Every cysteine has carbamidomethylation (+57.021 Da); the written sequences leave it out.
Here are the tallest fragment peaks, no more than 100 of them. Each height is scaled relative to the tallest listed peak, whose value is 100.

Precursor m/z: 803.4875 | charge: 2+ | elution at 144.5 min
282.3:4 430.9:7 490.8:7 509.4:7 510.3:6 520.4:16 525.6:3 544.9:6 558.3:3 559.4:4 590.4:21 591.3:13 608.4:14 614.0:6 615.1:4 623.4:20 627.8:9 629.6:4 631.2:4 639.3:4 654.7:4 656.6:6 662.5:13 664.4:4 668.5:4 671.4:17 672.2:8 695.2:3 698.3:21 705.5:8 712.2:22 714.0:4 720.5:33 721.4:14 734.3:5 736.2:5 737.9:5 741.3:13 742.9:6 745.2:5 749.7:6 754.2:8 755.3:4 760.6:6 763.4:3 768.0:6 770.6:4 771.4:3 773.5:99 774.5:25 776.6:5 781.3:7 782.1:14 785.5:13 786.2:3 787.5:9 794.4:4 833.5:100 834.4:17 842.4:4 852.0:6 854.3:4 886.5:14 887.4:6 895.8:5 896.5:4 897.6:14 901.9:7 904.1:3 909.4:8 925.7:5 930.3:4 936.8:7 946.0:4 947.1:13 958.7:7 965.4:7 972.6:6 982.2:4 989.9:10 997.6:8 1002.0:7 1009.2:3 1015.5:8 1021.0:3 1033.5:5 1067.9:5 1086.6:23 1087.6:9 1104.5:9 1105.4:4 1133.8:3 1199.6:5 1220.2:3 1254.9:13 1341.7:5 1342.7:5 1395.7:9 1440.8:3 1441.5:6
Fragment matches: 773.5 y7+ | 886.5 y8+ | 1015.5 y9+ | 1086.6 y10+ | 1199.6 y11+ | 1395.7 y13+ | 698.3 y13++ | 520.4 b5+ | 720.5 b7+ | 833.5 b8+ | 1254.9 b12+ | 627.8 b12++ | 1341.7 b13+ | 1440.8 b14+ | 997.6 y9-H2O+ | 721.4 b7+ M+1 | 774.5 y7+ M+1 | 834.4 b8+ M+1 | 887.4 y8+ M+1 | 1087.6 y10+ M+1 | 1342.7 b13+ M+1
Suggested sequence: PLPVIAELPPKVSVF - confident
Molecular formula: C79H128N16O19 | Calculated mass: 1604.9542 Da | Precursor error: +3.9 ppm | Intensity explained: 45% | Measured neutral mass: 1604.960 Da

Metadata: organism=Homo sapiens. The sample: method: Orbitrap Fusion Lumos, chymotrypsin digest, CID. For digestion, chymotrypsin was used. The fragmentation method was CID. MS2 resolution: low (0.5 m/z tolerance).